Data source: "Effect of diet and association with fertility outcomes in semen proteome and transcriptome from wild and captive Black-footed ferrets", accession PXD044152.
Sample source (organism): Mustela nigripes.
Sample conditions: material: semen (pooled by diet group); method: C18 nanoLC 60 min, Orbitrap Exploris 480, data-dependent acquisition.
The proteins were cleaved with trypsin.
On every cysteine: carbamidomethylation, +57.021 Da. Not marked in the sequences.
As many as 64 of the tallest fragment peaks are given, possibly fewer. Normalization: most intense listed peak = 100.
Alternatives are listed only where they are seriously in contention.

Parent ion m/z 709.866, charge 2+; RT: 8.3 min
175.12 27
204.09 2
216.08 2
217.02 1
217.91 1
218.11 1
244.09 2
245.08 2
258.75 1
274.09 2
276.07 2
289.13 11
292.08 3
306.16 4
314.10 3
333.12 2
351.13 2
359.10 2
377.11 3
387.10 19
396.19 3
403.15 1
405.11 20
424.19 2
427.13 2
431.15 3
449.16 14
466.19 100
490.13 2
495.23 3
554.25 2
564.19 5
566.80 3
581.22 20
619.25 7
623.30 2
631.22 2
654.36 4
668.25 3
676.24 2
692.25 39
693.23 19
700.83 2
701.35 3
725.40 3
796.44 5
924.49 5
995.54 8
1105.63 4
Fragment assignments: 175.12 (y1 +R), 654.36 (y6), 725.40 (y7 +A), 796.44 (y8 +A), 924.49 (y9 +Q), 995.54 (y10 +A), 566.80 (y11++ +H), 424.19 (b5), 495.23 (b6 +A), 623.30 (b7 +Q), 701.35 (precursor-NH3++)
Proposed peptides: {"GGATHAQAAHGITAR": "confident"}
Modifications: none; Calculated mass: 1417.7175 Da; Matched intensity: 17%; Bond coverage: 7 of 14